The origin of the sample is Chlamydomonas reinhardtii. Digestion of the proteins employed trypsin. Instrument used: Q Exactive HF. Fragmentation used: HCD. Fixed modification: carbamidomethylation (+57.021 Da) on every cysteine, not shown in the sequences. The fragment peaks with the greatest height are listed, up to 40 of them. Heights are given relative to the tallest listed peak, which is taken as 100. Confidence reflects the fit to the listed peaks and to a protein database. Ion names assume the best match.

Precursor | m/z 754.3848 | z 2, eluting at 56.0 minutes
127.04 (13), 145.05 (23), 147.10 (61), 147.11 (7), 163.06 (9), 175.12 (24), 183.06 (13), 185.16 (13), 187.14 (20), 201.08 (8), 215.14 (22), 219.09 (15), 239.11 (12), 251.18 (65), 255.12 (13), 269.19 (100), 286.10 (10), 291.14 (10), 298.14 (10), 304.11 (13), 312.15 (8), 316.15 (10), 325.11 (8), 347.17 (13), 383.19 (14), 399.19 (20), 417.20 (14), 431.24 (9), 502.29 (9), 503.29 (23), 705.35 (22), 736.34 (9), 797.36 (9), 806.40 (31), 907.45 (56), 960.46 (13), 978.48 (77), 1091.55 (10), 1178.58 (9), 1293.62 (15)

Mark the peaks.
ion	m/z
y1	175.12
y4	503.29
y6	705.35
y7	806.40
y8	907.45
y9	978.48
y12	1293.62
b2	215.14
b4	417.20
y9-H2O	960.46
b3-H2O	312.15
b4-H2O	399.19
a2	187.14
int TDS-H2O	286.10
int DSL-H2O	298.14
int TDS	304.11
int DSL	316.15

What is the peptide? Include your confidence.
LTDSLATTSDSLQR
Conf.: 0.99

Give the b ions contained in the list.
b2 and b4.

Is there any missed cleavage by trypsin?
No missed cleavages.